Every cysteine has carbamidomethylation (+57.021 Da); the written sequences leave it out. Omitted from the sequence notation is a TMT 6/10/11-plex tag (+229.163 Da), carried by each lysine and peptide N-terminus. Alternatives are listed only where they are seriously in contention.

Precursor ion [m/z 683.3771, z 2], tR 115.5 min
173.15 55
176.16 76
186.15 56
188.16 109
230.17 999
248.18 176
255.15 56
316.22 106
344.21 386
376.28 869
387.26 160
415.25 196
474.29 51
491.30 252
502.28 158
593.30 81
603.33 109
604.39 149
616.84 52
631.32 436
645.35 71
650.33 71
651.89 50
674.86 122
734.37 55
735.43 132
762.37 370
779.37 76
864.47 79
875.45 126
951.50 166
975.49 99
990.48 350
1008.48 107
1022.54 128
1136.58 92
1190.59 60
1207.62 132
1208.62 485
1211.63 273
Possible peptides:
#1 NASEMIDK | very high, 99%
Mods: only the fixed ones
Monoisotopic mass: 1364.7375 Da
Error: +1.5 ppm
Intensity explained: 71%
Protein match: ATP synthase F(1) complex subunit gamma, mitochondrial (ATP5F1C, P36542)
Organism: Homo sapiens
Precursor neutral mass: 1364.740 Da
Order not shown by the fragments: none
Explained peaks:
173.15 55 ?
176.16 76 ?
186.15 56 ?
188.16 109 ?
230.17 999 tag ion
248.18 176 ?
255.15 56 ?
316.22 106 a1
344.21 386 b1
376.28 869 y1
387.26 160 a2
415.25 196 b2
474.29 51 a3
491.30 252 y2
502.28 158 b3
593.30 81 ?
603.33 109 a4
604.39 149 y3
616.84 52 ?
631.32 436 b4
645.35 71 ?
650.33 71 ?
651.89 50 ?
674.86 122 prec-NH3^2
734.37 55 a5
735.43 132 y4
762.37 370 b5
779.37 76 ?
864.47 79 y5
875.45 126 b6
951.50 166 y6
975.49 99 ?
990.48 350 b7
1008.48 107 ?
1022.54 128 y7
1136.58 92 ?
1190.59 60 ?
1207.62 132 ?
1208.62 485 ?
1211.63 273 ?

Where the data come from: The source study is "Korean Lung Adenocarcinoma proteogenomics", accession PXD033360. Sampled organism(s): Homo sapiens. Sample details: material: lung tissue; clinical group: never-smoker lung adenocarcinoma without EGFR or ALK alteration; extract: tryptic peptides, high-pH reversed-phase fraction, global proteome; fraction: 8. Cleaved with trypsin. Mass spectrometer Q Exactive, fragmentation HCD.